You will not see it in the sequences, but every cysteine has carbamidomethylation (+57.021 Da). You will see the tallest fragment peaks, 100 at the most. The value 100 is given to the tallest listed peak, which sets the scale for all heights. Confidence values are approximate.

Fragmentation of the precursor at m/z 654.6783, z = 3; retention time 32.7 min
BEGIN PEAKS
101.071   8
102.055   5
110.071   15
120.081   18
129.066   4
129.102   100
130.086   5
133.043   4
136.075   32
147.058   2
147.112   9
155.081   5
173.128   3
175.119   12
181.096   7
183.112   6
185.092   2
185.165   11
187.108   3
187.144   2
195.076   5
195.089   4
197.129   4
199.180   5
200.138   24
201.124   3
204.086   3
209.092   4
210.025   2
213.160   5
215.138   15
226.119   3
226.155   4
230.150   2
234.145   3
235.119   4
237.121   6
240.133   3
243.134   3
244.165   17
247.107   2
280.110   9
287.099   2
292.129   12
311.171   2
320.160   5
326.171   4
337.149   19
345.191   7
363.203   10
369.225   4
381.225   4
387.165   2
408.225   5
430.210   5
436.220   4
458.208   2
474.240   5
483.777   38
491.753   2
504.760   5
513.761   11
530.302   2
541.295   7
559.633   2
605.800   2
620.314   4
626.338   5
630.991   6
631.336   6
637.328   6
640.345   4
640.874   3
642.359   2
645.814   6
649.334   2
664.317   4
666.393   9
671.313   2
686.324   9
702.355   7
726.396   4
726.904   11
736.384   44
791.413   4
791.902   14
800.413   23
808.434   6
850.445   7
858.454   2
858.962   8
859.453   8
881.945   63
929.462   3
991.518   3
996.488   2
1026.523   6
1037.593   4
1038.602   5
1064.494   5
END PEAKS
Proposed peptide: AKYQYGGLN[+0.9840]SGRPVTPPR
Confidence in the match: very high
Mods: deamidation on N9; Calculated monoisotopic mass: 1961.0119 Da; Precursor mass error: +0.6 ppm; Bonds covered: 9 of 17; Source protein: Serine/threonine-protein phosphatase PP1-beta catalytic subunit (PPP1CB, P62140); Protein positions: 302-319; Order not shown by the fragments: A1-K2, Y5-G6, G7-L8, S10-R12, P13-T15
Identified fragments: 101.071 -> Q immonium, 136.075 -> Y immonium, 175.119 -> y1, 183.112 -> b2-NH3, 200.138 -> b2, 345.191 -> b3-H2O, 363.203 -> b3, 369.225 -> y3, 474.240 -> b4-NH3, 483.777 -> y9++, 541.295 -> y10++, 626.338 -> y12++, 666.393 -> y6, 736.384 -> y14++, 791.413 -> y15-H2O++, 791.902 -> y15-NH3++, 800.413 -> y15++, 881.945 -> y16++, 996.488 -> b9

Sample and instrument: Sample from Homo sapiens. Sample details: material: ejaculated spermatozoa. The digestion used trypsin. Fragmentation: HCD.